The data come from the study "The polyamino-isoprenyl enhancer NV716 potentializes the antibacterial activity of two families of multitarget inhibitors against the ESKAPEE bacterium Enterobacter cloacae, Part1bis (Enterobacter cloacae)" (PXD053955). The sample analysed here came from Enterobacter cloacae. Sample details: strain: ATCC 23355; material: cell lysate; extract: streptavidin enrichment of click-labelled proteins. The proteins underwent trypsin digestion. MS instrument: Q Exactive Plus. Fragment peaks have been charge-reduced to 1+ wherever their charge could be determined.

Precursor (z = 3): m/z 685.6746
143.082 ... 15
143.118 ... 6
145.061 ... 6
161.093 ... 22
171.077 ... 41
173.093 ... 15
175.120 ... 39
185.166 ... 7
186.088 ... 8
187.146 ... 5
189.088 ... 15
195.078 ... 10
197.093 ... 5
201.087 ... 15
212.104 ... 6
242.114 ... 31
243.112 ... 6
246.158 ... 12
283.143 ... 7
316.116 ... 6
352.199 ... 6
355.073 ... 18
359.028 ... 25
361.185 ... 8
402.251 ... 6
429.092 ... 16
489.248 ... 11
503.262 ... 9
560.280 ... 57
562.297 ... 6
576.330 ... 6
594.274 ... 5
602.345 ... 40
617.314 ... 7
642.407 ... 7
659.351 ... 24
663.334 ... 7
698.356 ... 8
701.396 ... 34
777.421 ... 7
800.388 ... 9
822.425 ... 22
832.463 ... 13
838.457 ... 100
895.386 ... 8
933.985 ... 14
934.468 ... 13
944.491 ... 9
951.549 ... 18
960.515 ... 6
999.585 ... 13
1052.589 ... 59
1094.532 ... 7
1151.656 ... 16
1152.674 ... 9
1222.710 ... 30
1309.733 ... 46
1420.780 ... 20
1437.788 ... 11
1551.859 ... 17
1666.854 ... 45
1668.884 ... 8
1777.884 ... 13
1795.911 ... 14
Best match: STAEDNQSAVTIHVIQGER (confidence 0.50); alternatively STAEDNQSAVTIHVLQGER (confidence 0.50)
Mass alone cannot separate the I and L versions.
Observed mass: 2054.002 Da
Assignments (first sequence): a2 (161.093); b2-H2O (171.077); TA internal (173.093); y1 (175.120); QG internal (186.088); b2 (189.088); AE internal (201.087); b3-H2O (242.114); NQ internal (243.112); AED internal (316.116); TIH internal (352.199); y3 (361.185); y4 (489.248); y10^2+ (576.330); y6 (701.396); y7 (838.457); y17^2+ (933.985); y8 (951.549); y9 (1052.589); y10 (1151.656); y11 (1222.710); y12 (1309.733); y13-NH3 (1420.780); y13 (1437.788); y15 (1666.854); y16-H2O (1777.884); y16 (1795.911)